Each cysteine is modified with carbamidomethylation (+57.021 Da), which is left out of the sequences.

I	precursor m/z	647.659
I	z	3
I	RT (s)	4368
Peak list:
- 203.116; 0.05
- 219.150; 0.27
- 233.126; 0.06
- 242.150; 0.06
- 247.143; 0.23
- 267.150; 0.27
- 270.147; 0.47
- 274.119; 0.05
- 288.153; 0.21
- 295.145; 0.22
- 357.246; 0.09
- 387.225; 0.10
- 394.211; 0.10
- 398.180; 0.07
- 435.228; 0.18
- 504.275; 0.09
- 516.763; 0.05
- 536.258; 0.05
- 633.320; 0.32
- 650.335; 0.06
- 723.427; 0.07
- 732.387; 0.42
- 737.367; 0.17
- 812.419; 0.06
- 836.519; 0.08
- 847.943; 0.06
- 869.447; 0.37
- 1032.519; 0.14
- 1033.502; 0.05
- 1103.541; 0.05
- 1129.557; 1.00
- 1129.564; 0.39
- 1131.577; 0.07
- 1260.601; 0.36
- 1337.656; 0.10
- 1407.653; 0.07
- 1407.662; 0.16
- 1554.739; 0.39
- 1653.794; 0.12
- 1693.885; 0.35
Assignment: SSLVFFMPYHVESLER, probability 0.99
Modifications: none; Chemical formula: C90H133N21O25S; Calculated monoisotopic mass: 1939.9502 Da; Explained intensity: 66%; Protein: Serpin H1 (serpinh1a, A0A8C7RQA0); Protein positions: 279-294; Taxon: Oncorhynchus mykiss; Stretches of unproven order: S1-L3, S13-R16
Fragment assignments: {"int VF-CO": 219.15, "int VF": 247.14, "int FF-CO": 267.15, "b3-H2O": 270.15, "b3": 288.15, "int FF": 295.15, "b4": 387.23, "int VFF": 394.21, "int PYH": 398.18, "y7^2": 435.23, "y4": 504.28, "y8^2": 516.76, "y5": 633.32, "y6": 732.39, "y7": 869.45, "y8": 1032.52, "y9": 1129.56, "y10": 1260.60, "y11": 1407.66, "y12": 1554.74, "y13": 1653.79}

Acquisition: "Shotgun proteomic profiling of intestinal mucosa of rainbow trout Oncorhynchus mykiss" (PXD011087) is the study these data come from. Biological source: Oncorhynchus mykiss. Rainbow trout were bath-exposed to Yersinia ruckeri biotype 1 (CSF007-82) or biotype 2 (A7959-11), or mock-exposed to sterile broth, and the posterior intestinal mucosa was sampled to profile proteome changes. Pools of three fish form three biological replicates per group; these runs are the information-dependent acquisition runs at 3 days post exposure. Recorded for this sample: material: posterior intestinal mucosa; treatment: mock exposure (sterile tryptic soya broth); time: 3 days post exposure; extract: FASP tryptic digest. Proteins were proteolysed with trypsin. Instrument: TripleTOF 5600.